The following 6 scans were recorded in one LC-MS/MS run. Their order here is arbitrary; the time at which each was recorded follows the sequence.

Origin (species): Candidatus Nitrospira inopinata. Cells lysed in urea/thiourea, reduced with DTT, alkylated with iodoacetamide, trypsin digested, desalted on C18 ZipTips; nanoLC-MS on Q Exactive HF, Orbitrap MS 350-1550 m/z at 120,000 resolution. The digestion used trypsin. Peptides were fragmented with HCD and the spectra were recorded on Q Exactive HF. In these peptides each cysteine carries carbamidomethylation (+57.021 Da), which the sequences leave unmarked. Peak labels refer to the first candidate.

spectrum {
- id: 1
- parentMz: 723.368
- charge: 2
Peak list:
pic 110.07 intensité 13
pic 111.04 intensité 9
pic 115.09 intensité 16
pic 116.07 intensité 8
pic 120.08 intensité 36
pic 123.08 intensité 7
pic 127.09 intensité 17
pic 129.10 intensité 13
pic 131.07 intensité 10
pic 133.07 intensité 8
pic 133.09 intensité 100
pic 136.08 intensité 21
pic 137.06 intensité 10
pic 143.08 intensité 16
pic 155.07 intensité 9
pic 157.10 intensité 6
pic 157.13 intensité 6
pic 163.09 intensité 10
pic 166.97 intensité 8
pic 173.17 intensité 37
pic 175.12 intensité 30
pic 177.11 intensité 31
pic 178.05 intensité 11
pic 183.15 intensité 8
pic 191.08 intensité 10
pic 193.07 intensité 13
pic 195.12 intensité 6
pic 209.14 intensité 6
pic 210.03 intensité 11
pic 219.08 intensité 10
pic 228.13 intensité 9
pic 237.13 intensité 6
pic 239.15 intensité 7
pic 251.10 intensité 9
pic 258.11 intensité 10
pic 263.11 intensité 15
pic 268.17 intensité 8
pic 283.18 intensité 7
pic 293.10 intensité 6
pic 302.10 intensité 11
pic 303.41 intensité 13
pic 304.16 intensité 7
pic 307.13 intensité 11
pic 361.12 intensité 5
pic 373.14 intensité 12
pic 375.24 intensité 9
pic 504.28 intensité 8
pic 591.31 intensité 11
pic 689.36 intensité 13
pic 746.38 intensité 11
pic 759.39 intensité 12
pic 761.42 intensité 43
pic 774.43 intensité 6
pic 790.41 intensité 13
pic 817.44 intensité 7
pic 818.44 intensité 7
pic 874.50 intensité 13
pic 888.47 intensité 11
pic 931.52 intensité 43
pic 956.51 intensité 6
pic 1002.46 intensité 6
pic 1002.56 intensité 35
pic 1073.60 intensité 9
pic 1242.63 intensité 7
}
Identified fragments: y1 175.12 | y3 375.24 | y4 504.28 | y5 591.31 | y7 761.42 | y8 874.50 | y9 931.52 | y10 1002.56 | y11 1073.60 | b2 143.08 | b3 258.11 | b4 373.14 | a2 115.09 | GLG internal 228.13 | ADD internal 302.10
Best match: AADDAAGLGLSESLR - 0.99
tR = 81.2 min

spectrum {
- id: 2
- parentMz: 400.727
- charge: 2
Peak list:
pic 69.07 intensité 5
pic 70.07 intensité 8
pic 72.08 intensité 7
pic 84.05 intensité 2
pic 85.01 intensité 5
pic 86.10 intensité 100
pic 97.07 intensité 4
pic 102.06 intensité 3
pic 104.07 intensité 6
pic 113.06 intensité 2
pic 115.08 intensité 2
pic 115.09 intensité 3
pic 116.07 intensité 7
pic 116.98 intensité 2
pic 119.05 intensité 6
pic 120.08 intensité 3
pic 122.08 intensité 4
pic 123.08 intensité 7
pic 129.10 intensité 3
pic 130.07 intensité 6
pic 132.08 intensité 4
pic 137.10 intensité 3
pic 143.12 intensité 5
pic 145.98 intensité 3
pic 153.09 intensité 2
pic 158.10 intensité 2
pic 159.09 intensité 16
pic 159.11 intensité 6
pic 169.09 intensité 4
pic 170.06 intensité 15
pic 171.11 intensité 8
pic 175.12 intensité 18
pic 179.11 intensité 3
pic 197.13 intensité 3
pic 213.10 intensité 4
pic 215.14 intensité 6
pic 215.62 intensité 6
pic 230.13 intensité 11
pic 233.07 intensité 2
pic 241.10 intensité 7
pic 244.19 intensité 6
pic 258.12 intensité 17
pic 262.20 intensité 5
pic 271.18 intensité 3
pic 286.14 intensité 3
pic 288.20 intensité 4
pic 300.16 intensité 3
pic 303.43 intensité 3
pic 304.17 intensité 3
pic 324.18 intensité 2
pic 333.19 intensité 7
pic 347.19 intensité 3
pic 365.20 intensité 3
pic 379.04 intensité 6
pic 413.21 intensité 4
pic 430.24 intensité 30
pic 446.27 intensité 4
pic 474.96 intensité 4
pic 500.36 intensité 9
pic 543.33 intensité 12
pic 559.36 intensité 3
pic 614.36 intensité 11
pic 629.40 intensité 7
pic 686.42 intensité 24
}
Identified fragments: y1 175.12 | y3 333.19 | y4 430.24 | y4++ 215.62 | y5 543.33 | y6 614.36 | b2 258.12 | y4-NH3 413.21 | a2 230.13 | imm P 70.07 | imm L/I 86.10 | imm W 159.09
Best match: WALPASR - 0.98
tR = 87.9 min

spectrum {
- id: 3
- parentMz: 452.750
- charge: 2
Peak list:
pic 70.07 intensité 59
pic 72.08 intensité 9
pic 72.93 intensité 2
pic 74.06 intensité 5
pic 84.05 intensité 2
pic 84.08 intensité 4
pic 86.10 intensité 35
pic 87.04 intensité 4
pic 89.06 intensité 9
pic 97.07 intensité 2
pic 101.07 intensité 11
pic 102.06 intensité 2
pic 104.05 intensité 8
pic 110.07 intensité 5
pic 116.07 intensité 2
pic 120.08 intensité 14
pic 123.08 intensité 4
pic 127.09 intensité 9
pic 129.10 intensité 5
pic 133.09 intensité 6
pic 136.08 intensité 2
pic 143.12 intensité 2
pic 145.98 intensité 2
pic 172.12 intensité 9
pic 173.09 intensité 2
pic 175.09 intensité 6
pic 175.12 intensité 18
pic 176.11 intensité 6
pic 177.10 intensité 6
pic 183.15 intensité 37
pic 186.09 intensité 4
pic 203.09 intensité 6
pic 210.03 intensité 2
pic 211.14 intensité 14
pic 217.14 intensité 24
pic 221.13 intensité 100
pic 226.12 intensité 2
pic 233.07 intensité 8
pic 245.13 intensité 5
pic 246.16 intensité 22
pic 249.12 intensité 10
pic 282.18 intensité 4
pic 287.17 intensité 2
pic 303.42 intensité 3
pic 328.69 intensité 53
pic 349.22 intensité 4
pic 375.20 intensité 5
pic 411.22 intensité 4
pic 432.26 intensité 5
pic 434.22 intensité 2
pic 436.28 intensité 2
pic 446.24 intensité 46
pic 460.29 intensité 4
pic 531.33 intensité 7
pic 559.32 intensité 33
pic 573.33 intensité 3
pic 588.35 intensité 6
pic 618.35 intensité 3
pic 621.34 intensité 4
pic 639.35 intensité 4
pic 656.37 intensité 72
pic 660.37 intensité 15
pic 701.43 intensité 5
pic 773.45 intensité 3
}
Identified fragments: y1 175.12 | y2 246.16 | y3 375.20 | y4 446.24 | y5 559.32 | y6 656.37 | y6++ 328.69 | b2 249.12 | y6-NH3 639.35 | a1 74.06 | a2 221.13 | PL-CO internal 183.15 | PL internal 211.14 | PLA internal 282.18 | PLAE internal 411.22 | imm P 70.07 | imm E-H2O 84.05 | imm L/I 86.10 | imm E 102.06 | imm F 120.08
Best match: TFPLAEAR - 0.99
tR = 87.8 min

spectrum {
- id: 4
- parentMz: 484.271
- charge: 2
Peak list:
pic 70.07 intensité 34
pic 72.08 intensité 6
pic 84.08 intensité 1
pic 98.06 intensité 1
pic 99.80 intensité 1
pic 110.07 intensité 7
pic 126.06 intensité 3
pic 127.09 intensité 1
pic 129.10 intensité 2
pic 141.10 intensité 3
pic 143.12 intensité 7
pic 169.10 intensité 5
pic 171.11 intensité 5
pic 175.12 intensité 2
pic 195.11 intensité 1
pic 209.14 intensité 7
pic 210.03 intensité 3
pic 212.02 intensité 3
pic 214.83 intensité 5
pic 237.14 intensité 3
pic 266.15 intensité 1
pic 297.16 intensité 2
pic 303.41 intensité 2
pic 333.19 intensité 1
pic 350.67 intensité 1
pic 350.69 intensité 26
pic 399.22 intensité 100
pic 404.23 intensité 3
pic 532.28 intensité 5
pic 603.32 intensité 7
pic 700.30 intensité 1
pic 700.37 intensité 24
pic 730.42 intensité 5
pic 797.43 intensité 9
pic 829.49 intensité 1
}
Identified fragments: y1 175.12 | y3 333.19 | y4 404.23 | y5 532.28 | y6 603.32 | y7 700.37 | y7++ 350.69 | y8 797.43 | y8++ 399.22 | b2 171.11 | a2 143.12 | AP-CO internal 141.10 | AP internal 169.10 | PP internal 195.11 | APP internal 266.15 | PAQ internal 297.16 | imm P 70.07 | imm V 72.08
Best match: VAPPAQATGR - 0.99
tR = 10.8 min

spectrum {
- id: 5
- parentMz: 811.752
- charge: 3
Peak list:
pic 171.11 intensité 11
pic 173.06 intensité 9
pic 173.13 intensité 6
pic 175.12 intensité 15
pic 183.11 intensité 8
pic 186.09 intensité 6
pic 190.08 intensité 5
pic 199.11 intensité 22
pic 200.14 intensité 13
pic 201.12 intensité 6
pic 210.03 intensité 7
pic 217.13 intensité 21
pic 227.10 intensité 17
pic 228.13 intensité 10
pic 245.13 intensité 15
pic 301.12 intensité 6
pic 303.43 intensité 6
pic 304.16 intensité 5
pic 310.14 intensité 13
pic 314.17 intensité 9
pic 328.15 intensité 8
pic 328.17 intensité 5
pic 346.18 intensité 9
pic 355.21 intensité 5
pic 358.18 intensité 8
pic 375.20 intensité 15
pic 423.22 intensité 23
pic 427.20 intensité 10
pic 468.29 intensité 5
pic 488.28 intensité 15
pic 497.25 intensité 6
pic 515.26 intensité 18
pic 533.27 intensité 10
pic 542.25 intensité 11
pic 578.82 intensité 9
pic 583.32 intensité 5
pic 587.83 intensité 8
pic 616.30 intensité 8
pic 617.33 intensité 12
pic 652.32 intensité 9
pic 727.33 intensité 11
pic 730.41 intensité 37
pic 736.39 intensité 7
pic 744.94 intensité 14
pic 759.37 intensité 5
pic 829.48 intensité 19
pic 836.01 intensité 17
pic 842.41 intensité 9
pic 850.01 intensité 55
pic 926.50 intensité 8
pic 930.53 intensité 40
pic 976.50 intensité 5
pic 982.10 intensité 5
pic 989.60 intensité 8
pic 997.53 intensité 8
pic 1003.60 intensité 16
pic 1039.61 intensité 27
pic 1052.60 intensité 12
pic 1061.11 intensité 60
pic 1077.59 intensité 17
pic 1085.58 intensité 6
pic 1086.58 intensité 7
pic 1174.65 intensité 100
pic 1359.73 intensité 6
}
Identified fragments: y1 175.12 | y2 304.16 | y4 488.28 | y5 617.33 | y6 730.41 | y7 829.48 | y8 930.53 | y9 1077.59 | y10 1174.65 | y10++ 587.83 | y12 1359.73 | b2 228.13 | b3 375.20 | b5 533.27 | b7 759.37 | y10-H2O++ 578.82 | b3-NH3 358.18 | b5-H2O 515.26 | b8-H2O 842.41 | a2 200.14 | DG internal 173.06 | TV-CO internal 173.13 | TV-H2O internal 183.11 | GQ internal 186.09 | PE-CO internal 199.11 | TV internal 201.12 | PF-CO internal 217.13 | PE internal 227.10 | PF internal 245.13 | DGQ internal 301.12 | ELA internal 314.17 | PFT-H2O internal 328.17 | PFT internal 346.18 | PETVD internal 542.25
Best match: QVFSAPETVDGQPFTVLELAER - 0.99
tR = 92.4 min

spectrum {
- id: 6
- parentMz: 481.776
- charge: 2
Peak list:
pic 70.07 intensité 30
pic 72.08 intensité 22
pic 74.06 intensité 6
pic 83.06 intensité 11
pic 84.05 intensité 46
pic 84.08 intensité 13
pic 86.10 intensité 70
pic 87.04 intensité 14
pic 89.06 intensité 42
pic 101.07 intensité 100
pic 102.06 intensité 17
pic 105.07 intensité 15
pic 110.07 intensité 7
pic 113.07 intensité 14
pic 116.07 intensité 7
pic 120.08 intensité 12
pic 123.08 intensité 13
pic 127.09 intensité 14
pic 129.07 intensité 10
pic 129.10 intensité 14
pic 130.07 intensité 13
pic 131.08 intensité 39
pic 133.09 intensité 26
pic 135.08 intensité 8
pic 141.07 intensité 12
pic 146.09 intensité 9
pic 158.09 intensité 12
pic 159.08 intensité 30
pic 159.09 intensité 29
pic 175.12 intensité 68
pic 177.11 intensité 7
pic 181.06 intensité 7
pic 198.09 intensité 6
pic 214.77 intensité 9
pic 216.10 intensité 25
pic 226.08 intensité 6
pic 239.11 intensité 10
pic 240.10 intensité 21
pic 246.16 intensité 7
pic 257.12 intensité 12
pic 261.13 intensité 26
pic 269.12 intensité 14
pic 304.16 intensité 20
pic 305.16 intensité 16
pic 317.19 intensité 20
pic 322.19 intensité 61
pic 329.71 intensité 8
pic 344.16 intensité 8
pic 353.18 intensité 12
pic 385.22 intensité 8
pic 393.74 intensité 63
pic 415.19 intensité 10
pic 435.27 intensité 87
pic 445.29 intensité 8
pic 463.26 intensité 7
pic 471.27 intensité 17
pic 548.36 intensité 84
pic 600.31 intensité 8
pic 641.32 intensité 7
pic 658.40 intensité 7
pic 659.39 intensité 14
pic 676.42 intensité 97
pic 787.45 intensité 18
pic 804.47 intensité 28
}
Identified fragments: y1 175.12 | y2 322.19 | y3 435.27 | y4 548.36 | y5 676.42 | y6 804.47 | b2 159.08 | b4 415.19 | y1-NH3 158.09 | y2-NH3 305.16 | y5-NH3 659.39 | y6-NH3 787.45 | b2-H2O 141.07 | b3-H2O 269.12 | a2 131.08 | SQ-H2O internal 198.09 | SQ internal 216.10 | QQ internal 257.12 | SQQ internal 344.16 | imm Q-NH3 84.05 | imm L/I 86.10 | imm Q 101.07 | imm F 120.08
Best match: ASQQIIFR - 0.99
tR = 83.9 min